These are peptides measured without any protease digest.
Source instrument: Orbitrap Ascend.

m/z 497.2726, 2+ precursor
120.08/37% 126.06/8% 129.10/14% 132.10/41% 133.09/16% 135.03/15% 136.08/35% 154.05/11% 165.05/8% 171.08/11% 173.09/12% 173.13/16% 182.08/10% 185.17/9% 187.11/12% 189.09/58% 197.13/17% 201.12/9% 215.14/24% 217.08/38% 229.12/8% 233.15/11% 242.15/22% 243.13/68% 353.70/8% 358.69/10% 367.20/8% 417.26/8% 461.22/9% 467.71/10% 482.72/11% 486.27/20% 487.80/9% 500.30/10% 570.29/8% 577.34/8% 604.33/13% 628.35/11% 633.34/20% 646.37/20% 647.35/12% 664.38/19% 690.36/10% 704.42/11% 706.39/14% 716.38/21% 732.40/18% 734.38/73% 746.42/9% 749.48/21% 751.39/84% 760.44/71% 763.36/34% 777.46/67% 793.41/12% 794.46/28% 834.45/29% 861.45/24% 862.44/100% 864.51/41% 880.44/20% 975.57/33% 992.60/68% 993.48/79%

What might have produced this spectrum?
SELRFTQL
Certainty: firm, 99%

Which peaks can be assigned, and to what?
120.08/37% [F immonium] 126.06/8% [?] 129.10/14% [?] 132.10/41% [y1] 133.09/16% [?] 135.03/15% [?] 136.08/35% [?] 154.05/11% [?] 165.05/8% [?] 171.08/11% [?] 173.09/12% [?] 173.13/16% [?] 182.08/10% [?] 185.17/9% [?] 187.11/12% [?] 189.09/58% [a2] 197.13/17% [?] 201.12/9% [?] 215.14/24% [?] 217.08/38% [b2] 229.12/8% [?] 233.15/11% [?] 242.15/22% [y2-H2O] 243.13/68% [y2-NH3] 353.70/8% [?] 358.69/10% [b6-H2O²⁺] 367.20/8% [?] 417.26/8% [int(LRF)] 461.22/9% [?] 467.71/10% [?] 482.72/11% [?] 486.27/20% [b4] 487.80/9% [?] 500.30/10% [?] 570.29/8% [?] 577.34/8% [?] 604.33/13% [?] 628.35/11% [?] 633.34/20% [b5] 646.37/20% [y5-H2O] 647.35/12% [y5-NH3] 664.38/19% [y5] 690.36/10% [?] 704.42/11% [?] 706.39/14% [a6] 716.38/21% [b6-H2O] 732.40/18% [?] 734.38/73% [b6] 746.42/9% [?] 749.48/21% [?] 751.39/84% [?] 760.44/71% [y6-NH3] 763.36/34% [?] 777.46/67% [y6] 793.41/12% [?] 794.46/28% [?] 834.45/29% [a7] 861.45/24% [?] 862.44/100% [b7] 864.51/41% [?] 880.44/20% [?] 975.57/33% [?] 992.60/68% [?] 993.48/79% [?]

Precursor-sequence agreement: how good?
Taking 497.2718 as the calculated m/z, the error equals +1.6 ppm.